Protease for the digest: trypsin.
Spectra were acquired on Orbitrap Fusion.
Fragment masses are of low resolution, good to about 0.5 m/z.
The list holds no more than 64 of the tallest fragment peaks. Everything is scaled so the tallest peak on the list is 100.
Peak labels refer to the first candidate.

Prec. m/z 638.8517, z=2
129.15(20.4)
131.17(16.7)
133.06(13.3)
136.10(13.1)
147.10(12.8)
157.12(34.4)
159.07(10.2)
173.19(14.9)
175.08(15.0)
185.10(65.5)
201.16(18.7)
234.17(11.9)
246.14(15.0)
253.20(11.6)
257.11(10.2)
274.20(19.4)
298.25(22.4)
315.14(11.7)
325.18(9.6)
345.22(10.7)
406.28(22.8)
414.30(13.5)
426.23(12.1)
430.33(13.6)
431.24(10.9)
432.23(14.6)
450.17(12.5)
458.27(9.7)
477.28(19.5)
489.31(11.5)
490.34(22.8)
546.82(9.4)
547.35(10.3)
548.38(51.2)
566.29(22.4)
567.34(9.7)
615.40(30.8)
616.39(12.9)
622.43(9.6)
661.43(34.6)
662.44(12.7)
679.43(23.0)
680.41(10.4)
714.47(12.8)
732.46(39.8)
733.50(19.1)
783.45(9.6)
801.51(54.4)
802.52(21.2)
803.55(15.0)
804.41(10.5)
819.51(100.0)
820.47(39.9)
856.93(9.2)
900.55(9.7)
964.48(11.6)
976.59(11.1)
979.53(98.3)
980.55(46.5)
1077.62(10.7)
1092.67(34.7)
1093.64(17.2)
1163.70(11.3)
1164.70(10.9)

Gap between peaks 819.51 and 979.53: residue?
The spacing of 160.02 matches cysteine (C) with carbamidomethylation, whose residue mass is 160.03.

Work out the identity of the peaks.
y1+ +K at 147.10, y2+ +S at 234.17, y4+ +TA at 406.28, y5+ +A at 477.28, y6+ +A at 548.38, y7+ +I at 661.43, y8+ +A at 732.46, y9+ +S at 819.51, y10+ +C[Carbamidomethyl] at 979.53, y10++ at 490.34, y11+ +L at 1092.67, y11++ at 546.82, y12+ +A at 1163.70, b2+ +LA at 185.10, b3+ +L at 298.25, b4+ +C[Carbamidomethyl] at 458.27, y1-H2O+ at 129.15, y8-H2O+ at 714.47, a2+ at 157.12, a4+ at 430.33, y7+ iso1 at 662.44, y8+ iso1 at 733.50, y9+ iso1 at 820.47, y10+ iso1 at 980.55, y11+ iso1 at 1093.64

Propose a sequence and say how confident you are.
  LALC[Carbamidomethyl]SAIAATASK, 0.99

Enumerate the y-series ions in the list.
y1, y2, y4, y5, y6, y7, y8, y9, y10, y11 and y12.